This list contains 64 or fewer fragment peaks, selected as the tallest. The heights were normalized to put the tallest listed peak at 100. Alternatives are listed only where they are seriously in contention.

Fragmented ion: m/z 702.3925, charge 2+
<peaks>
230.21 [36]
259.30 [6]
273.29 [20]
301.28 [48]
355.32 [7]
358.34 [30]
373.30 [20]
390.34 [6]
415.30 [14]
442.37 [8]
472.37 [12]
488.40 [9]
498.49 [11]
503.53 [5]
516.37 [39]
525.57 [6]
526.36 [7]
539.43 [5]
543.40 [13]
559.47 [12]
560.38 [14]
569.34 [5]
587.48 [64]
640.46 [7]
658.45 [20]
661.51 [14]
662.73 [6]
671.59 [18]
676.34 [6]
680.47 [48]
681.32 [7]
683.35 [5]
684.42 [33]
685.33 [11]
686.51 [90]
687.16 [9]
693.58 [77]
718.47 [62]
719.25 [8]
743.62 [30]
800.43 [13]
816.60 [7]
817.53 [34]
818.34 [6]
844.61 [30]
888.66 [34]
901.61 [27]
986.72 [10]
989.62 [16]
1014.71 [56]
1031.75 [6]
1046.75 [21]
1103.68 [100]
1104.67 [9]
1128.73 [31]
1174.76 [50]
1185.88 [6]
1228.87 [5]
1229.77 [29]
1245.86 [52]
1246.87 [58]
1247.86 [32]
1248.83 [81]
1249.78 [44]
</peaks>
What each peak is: 390.34 y3 | 503.53 y4 | 560.38 y5 | 661.51 y6 | 718.47 y7 | 817.53 y8 | 888.66 y9 | 989.62 y10 | 1046.75 y11 | 1103.68 y12 | 301.28 b1 | 358.34 b2 | 415.30 b3 | 516.37 b4 | 587.48 b5 | 686.51 b6 | 743.62 b7 | 844.61 b8 | 901.61 b9 | 1014.71 b10 | 1128.73 b11 | 1229.77 b12 | 259.30 y2-NH3 | 373.30 y3-NH3 | 800.43 y8-NH3 | 498.49 b4-H2O | 569.34 b5-H2O | 273.29 a1 | 488.40 a4 | 559.47 a5 | 816.60 a8 | 986.72 a10 | 543.40 y5-NH3 or y12-H2O++ | 693.58 precursor-H2O++ | 818.34 y8 iso1 | 1104.67 y12 iso1
Putative peptide: [+229.1629]-AGGTAVGTGLNTR [0.99]
Mods: a TMT 6/10/11-plex tag on the N-terminus; Calculated monoisotopic mass: 1402.7731 Da; Mass error: -1.9 ppm; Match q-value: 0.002; Protein: Fumarate hydratase, mitochondrial (Fh, P97807)

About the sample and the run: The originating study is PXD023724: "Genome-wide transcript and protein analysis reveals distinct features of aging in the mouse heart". Organism(s): Mus musculus. Conditions of this sample: strain: Diversity Outbred; material: heart; mixed in run: 10 mice of ages 6, 12 and 18 months, both sexes. Proteins were proteolysed with trypsin. Instrument = Orbitrap Fusion; fragmentation = CID. Fragments were measured at unit resolution, so match them within 0.5 m/z.